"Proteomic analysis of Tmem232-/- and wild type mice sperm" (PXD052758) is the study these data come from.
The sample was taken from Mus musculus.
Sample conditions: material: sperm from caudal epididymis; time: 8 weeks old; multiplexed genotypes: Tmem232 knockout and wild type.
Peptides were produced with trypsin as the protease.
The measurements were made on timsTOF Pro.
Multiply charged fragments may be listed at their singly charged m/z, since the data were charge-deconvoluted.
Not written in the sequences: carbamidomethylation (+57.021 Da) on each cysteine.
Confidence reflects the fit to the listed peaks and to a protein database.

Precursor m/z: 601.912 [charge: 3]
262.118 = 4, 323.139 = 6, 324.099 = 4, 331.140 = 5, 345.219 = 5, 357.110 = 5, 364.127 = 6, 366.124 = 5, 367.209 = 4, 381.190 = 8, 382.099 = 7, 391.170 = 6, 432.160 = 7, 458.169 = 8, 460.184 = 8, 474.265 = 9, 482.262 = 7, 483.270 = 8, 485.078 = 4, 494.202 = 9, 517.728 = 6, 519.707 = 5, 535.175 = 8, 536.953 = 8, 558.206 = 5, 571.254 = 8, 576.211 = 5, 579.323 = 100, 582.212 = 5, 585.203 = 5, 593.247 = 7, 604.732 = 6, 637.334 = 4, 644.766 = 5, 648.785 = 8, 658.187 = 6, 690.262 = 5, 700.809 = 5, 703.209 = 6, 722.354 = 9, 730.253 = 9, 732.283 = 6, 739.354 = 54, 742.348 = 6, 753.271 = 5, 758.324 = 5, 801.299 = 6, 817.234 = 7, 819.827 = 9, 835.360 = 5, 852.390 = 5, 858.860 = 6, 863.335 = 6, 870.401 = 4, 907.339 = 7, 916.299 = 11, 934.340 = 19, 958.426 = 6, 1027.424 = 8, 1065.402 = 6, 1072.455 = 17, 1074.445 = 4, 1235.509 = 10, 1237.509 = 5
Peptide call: FGGFCYN[+0.9840]SMCPPHTK 0.80
Measured neutral mass: 1802.714 Da
Identified fragments: y5 579.323; y6 739.354; b8 934.340; y9 1072.455; y10 1235.509; y14-H2O++ 819.827; b6 732.283; b4-H2O 391.170; y7-H2O 852.390; b3 262.118; y3-H2O 367.209; int CY 324.099; y7 870.401